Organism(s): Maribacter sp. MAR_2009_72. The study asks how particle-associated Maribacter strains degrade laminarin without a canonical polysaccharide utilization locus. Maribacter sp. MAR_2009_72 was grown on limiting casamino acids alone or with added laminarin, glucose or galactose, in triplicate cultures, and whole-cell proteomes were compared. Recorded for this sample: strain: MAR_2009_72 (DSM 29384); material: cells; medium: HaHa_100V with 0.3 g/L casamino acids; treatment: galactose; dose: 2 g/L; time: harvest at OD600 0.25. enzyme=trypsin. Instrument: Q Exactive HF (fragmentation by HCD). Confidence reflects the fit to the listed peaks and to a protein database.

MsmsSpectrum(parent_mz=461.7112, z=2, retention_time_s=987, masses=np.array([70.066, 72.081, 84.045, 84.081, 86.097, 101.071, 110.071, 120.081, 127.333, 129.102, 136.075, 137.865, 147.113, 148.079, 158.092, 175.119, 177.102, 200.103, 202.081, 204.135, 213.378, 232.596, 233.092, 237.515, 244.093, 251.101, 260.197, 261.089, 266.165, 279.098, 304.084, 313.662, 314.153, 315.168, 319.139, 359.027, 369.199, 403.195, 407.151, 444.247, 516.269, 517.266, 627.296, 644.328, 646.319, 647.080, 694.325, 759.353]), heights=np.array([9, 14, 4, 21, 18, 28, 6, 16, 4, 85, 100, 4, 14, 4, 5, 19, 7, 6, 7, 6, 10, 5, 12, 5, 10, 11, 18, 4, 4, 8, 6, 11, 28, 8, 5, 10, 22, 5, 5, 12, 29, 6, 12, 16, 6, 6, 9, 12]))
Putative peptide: YDQFGHR 99%
Modified residues: none
Error: -1.6 ppm
Share of listed intensity explained: 50%
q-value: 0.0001
Observed mass: 921.408 Da
Order taken from the database: G5-H6
Peak annotations: 136.075 is imm(Y); 516.269 is y4; 101.071 is imm(Q); 314.153 is y5-NH3^2; 369.199 is y3; 175.119 is y1; 644.328 is y5; 120.081 is imm(F); 759.353 is y6; 627.296 is y5-NH3; 251.101 is a2; 244.093 is int DQ; 279.098 is b2; 110.071 is imm(H); 407.151 is b3; 158.092 is y1-NH3; 84.045 is imm(Q-NH3); 261.089 is b2-H2O